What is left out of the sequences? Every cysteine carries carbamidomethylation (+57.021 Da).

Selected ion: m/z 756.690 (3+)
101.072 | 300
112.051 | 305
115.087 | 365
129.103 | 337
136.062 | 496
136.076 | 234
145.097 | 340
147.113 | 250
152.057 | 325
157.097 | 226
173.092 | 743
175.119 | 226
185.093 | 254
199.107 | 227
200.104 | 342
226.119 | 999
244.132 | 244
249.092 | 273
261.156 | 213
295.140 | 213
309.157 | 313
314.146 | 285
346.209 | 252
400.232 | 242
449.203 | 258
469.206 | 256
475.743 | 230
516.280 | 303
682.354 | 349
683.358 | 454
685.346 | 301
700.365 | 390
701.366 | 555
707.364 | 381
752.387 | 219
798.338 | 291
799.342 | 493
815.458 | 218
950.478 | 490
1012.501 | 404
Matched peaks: y1 +K at 147.113, y7 at 752.387, y9 +PT at 950.478, y9 2+ at 475.743, b2 +M[+15.9949]T at 249.092, y1-H2O at 129.103, b2-CH4SO at 185.093, imm. Q at 101.072
Plausible peptides:
1) M[+15.9949]TPQPGAS[+79.9663]PIIEPTSTSQTTK: uncertain

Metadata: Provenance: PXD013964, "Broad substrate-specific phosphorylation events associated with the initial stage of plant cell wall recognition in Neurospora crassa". Origin (species): Neurospora crassa. Protease for the digest: trypsin. Note that the instrument was Q Exactive.